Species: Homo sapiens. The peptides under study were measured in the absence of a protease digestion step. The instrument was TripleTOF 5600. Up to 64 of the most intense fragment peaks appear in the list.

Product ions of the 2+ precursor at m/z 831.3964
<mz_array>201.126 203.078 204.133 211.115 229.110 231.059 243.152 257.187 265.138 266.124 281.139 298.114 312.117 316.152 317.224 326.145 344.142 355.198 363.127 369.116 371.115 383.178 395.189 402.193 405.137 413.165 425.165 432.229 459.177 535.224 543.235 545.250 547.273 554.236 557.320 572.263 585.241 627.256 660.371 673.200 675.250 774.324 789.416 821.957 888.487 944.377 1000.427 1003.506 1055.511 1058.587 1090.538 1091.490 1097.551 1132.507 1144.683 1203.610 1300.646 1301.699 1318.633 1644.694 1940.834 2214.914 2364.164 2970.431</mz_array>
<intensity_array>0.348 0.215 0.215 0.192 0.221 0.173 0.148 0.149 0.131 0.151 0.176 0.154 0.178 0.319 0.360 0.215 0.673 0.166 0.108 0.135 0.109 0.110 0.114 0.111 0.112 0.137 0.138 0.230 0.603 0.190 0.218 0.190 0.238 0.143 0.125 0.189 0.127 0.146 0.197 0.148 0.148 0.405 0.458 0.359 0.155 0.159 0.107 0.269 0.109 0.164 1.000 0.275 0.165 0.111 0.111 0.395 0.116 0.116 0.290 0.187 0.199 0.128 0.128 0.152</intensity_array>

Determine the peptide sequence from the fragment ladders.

Given a precursor m/z of 831.3964 and a charge of 2+, the neutral mass equals 1660.778 Da.

The y ions, taken from the C-terminus, build up from water plus a proton (19.018):
y2 204.133: +185.115 = maybe G + K; order not shown
y3 317.224: +113.091 = L/I
y5 547.273: +230.049 = possibly D + D
y6 660.371: +113.098 = L/I
y7 789.416: +129.045 = E
y8 888.487: +99.071 = V
y9 1003.506: +115.019 = D
y10 1090.538: +87.032 = S
y11 1203.610: +113.072 = L/I
y12 1318.633: +115.023 = D
Interval from the last y ion to the full peptide (MH+): 343.15 = residues left unassigned

Here is the b series, read from the N-terminus and starting from a proton (1.007):
b2 231.059: +230.052 = possibly D + D
b3 344.142: +113.083 = L/I
b4 459.177: +115.035 = D
b5 572.263: +113.086 = L/I
b7 774.324: +202.061 = maybe A + M, or C + V, or D + S; order not shown

So far the sequence reads {230.052}LDLSDVEL{230.049}L{185.115}, with masses in place of the unread parts. Read L as L or I.

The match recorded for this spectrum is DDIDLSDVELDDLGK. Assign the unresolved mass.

DD weighs 230.054, for the gap of 230.052.
DD weighs 230.054, for the gap of 230.049.
GK weighs 185.116, for the gap of 185.115.
The whole peptide comes to 1660.768 Da, against 1660.778 measured.

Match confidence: 0.99
Identified fragments:
| m/z | ion |
|---|---|
| 201.126 | int(LS) |
| 204.133 | y2 |
| 231.059 | b2 |
| 316.152 | a3 |
| 317.224 | y3 |
| 326.145 | b3-18 |
| 344.142 | b3 |
| 395.189 | y7^2+ |
| 432.229 | y4 |
| 459.177 | b4 |
| 547.273 | y5 |
| 554.236 | b5-18 |
| 572.263 | b5 |
| 660.371 | y6 |
| 774.324 | b7 |
| 789.416 | y7 |
| 888.487 | y8 |
| 1003.506 | y9 |
| 1090.538 | y10 |
| 1097.551 | b10-18 |
| 1203.610 | y11 |
| 1300.646 | y12-18 |
| 1318.633 | y12 |